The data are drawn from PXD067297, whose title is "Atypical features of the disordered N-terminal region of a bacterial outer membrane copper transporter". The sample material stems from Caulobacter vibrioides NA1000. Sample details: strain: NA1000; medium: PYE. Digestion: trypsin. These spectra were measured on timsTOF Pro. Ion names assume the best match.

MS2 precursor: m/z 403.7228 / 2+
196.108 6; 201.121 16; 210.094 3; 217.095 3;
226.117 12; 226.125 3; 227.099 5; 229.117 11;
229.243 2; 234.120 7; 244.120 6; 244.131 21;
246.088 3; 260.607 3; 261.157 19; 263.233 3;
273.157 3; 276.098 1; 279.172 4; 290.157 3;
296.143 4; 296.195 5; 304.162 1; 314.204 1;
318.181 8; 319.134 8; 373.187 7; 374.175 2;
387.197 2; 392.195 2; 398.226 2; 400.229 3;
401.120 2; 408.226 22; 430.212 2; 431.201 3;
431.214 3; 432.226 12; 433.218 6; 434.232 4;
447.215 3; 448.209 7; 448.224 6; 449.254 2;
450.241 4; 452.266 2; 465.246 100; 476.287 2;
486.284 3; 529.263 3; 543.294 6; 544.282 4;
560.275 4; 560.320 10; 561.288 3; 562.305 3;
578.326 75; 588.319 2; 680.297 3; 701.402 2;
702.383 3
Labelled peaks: y2 +NK at 261.157 | y3 +F at 408.226 | y4 +G at 465.246 | y5 +I at 578.326 | b2 +DL at 229.117 | y2-NH3 at 244.131 | y4-NH3 at 448.224 | a2 at 201.121 | a3 at 314.204 | internal IGF at 318.181 | internal IGFN at 432.226
Putative peptide: DLIGFNK (fairly high)
Elemental formula: C37H59N9O11
Monoisotopic mass: 805.4334 Da
Share of listed intensity explained: 61%
Bonds covered: 4 of 6
Precursor neutral mass: 805.431 Da